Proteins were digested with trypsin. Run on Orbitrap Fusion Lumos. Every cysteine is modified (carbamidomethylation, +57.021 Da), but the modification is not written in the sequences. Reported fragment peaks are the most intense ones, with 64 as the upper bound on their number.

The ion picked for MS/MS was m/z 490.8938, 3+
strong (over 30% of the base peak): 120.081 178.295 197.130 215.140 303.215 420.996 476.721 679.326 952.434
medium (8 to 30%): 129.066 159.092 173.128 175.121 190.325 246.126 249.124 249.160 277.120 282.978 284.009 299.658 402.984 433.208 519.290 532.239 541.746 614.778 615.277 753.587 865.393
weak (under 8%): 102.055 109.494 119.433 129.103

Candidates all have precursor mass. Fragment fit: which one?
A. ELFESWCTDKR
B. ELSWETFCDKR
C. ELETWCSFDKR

It's A: ELFESWCTDKR.

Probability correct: 99%
Labelled peaks:
a1	102.055
imm. F	120.081
imm. W	159.092
y1	175.121
a2	215.140
FE-CO internal	249.124
FE internal	277.120
y2	303.215
y6²⁺	433.208
y7²⁺	476.721
y4	519.290
y8-H2O²⁺	532.239
y9²⁺	614.778
y5	679.326
y6	865.393
y7	952.434